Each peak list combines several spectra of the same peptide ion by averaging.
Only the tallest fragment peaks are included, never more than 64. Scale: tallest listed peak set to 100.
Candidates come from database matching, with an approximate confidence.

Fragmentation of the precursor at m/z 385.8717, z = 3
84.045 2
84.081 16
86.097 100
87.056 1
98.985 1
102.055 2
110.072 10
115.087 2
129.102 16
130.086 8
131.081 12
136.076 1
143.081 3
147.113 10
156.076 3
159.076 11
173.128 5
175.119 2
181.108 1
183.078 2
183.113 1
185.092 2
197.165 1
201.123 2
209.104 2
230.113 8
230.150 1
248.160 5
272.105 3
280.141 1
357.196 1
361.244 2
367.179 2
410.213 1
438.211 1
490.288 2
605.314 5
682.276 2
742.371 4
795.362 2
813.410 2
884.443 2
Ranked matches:
1. ISAAAHN[+0.9840]ELTK, probability 99%
Modifications: deamidation on N7
Explained intensity: 91%
Organism: Escherichia coli
Order not fixed by the main ion series: I1-S2
What each peak is:
| m/z | ion |
|---|---|
| 86.097 | imm. L/I |
| 129.102 | y1-H2O |
| 84.081 | imm. K-NH3 |
| 131.081 | SA-CO internal |
| 159.076 | SA internal |
| 147.113 | y1 |
| 110.072 | imm. H |
| 130.086 | y1-NH3 |
| 230.113 | SAA internal |
| 605.314 | y5 |
| 173.128 | a2 |
| 248.160 | y2 |
| 742.371 | y6 |
| 143.081 | AA internal |
| 115.087 | AA-CO internal |
| 490.288 | y4 |
| 813.410 | y7 |
| 84.045 | imm. E-H2O |
| 209.104 | AH internal |
| 201.123 | b2 |
| 361.244 | y3 |
| 884.443 | y8 |
| 795.362 | b8 |
| 102.055 | imm. E |
| 280.141 | AAH internal |
| 183.113 | b2-H2O |
| 181.108 | AH-CO internal |
| 230.150 | y2-H2O |

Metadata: Species of origin: Escherichia coli. Fragmentation technique: HCD.